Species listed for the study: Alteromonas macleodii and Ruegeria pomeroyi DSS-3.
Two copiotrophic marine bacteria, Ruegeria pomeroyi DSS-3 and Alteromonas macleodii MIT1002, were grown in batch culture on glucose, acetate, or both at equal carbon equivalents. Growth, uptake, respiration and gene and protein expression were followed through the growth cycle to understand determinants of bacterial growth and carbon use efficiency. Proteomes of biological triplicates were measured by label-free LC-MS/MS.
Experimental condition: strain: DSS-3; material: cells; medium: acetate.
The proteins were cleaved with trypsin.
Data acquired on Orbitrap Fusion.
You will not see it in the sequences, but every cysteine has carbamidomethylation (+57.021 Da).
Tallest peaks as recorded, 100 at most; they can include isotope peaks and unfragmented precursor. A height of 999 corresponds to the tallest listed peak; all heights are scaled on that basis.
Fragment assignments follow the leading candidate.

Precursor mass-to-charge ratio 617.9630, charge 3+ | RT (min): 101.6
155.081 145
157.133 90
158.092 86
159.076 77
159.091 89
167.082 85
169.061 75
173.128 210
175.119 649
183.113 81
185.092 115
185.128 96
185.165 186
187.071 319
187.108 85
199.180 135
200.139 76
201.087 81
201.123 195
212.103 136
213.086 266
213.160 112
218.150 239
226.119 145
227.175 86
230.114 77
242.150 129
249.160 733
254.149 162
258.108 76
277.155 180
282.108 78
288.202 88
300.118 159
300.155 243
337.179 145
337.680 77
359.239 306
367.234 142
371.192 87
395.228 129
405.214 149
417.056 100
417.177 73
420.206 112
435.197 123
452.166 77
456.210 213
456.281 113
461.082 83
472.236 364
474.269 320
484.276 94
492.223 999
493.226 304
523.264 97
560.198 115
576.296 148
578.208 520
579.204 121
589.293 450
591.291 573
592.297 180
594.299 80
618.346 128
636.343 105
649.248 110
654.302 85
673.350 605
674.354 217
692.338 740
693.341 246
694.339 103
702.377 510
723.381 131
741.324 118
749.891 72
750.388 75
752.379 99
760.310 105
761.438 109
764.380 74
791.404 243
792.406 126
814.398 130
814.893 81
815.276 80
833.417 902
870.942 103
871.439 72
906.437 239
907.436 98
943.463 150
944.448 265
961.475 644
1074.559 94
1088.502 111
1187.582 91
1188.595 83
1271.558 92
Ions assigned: 175.119 = y1+ +R, 435.197 = y3+ +ME, 492.223 = y4+ +G, 591.291 = y5+ +V, 692.338 = y6+ +T, 791.404 = y7+ +V, 906.437 = y8+ +D, 1271.558 = y11+ +DSY, 833.417 = y15++, 187.071 = b2+ +EG, 300.155 = b3+ +L, 484.276 = b5+ +LA, 158.092 = y1-NH3+, 169.061 = b2-H2O+, 395.228 = b4-H2O+, 159.076 = a2+, 456.281 = a5+, 282.108 = internal PDS-H2O, 300.118 = internal PDS, 417.177 = internal VGME, 578.208 = internal PDSYD, 493.226 = y4+ M+1, 592.297 = y5+ M+1, 693.341 = y6+ M+1, 694.339 = y6+ M+2, 792.406 = y7+ M+1, 907.436 = y8+ M+1
Candidate: EGLLAPDSYDVTVGMER (99%)
Error: -2.6 ppm; From protein: Endolytic murein transglycosylase (mltG, Q5LR61); Location: 199-215; Precursor neutral mass: 1850.867 Da; Stretches of unproven order: E1-G2, L4-A5, D7-Y9, M15-E16